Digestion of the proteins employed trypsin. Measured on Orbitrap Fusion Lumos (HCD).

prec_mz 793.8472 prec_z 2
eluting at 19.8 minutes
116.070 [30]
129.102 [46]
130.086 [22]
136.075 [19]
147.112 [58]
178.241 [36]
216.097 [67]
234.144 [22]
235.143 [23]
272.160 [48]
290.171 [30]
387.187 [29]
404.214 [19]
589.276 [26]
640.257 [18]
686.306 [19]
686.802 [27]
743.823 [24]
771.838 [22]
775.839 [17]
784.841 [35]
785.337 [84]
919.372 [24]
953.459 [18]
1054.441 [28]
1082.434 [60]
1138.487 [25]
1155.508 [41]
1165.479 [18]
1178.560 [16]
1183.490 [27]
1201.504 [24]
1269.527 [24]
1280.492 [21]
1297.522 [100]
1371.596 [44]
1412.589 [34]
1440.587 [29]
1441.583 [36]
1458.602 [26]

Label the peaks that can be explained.
- y1-18, 129.102
- y1-17, 130.086
- imm Y, 136.075
- y1, 147.112
- b2, 216.097
- y2-18, 272.160
- y2, 290.171
- y3-17, 387.187
- y3, 404.214
- b11-18(2+), 640.257
- y11(2+), 686.306
- y11(2+) isotope, 686.802
- precursor-18(2+), 784.841
- precursor-17(2+), 785.337
- b8, 919.372
- y7, 953.459
- a9, 1054.441
- b9, 1082.434
- y9-17, 1138.487
- y9, 1155.508
- b10-18, 1165.479
- b10, 1183.490
- a11, 1269.527
- b11-17, 1280.492
- b11, 1297.522
- y11, 1371.596
- a12, 1412.589
- b12, 1440.587
- b12 isotope, 1441.583

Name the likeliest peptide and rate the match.
TNSESDREYTNE(me)K
Reliability: high
Alternatives: none close

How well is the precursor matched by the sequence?
Calc. m/z 793.8501, error -3.6 ppm.

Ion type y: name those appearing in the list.
y1, y2, y3, y7, y9 and y11.